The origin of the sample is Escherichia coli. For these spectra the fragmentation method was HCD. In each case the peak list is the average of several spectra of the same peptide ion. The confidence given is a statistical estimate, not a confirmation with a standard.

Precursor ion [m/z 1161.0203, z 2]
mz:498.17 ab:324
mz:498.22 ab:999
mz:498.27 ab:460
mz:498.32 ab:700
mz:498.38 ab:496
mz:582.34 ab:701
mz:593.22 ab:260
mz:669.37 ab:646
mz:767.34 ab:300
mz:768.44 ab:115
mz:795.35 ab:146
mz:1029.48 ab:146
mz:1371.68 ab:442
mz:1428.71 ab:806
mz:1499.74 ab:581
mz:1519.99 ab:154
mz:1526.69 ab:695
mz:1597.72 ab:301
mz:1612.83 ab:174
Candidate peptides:
#1 SADSSYLAGPDDIYVSPS[+79.9663]QIR - moderate, 75%
#2 SADSSYLAGPDDIYVS[+79.9663]PSQIR - very weak, 15%
Species: Escherichia coli
Fragment ions, taking the likeliest candidate:
ion	m/z
y5-H3PO4	582.34
b6-H2O	593.22
y6-H3PO4	669.37
y6	767.34
y7-H3PO4	768.44
b8	795.35
y8	1029.48
y12-H3PO4	1371.68
y13-H3PO4	1428.71
y14-H3PO4	1499.74
y13	1526.69
y14	1597.72
y15-H3PO4	1612.83